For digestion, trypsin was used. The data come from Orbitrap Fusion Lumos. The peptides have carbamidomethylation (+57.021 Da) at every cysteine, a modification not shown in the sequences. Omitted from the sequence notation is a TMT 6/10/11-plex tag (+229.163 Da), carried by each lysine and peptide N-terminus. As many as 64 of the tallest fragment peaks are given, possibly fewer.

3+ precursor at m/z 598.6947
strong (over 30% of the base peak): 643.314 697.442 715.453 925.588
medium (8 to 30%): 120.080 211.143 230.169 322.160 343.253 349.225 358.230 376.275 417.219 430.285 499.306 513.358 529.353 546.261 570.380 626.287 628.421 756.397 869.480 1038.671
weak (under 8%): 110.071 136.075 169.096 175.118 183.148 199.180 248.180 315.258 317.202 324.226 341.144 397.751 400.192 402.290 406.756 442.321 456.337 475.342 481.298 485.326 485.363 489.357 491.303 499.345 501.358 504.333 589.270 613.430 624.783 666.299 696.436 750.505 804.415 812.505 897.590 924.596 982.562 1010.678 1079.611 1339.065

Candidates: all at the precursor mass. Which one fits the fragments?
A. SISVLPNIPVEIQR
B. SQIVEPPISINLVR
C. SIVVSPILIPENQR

(C)
How many b and y ions match? 3 for A, 2 for B and 17 for C.

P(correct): 99%
Explained peaks:
175.118	y1
183.148	int(PI-CO)
211.143	int(PI)
230.169	whole tag
317.202	b1
322.160	y5 2+
324.226	int(PIL)
341.144	int(PEN)
400.192	y3-NH3
402.290	a2
417.219	y3
430.285	b2
501.358	a3
529.353	b3
546.261	y4
626.287	y5-NH3
628.421	b4
643.314	y5
697.442	b5-H2O
715.453	b5
756.397	y6
812.505	b6
869.480	y7
897.590	a7
925.588	b7
982.562	y8
1010.678	a8
1038.671	b8
1079.611	y9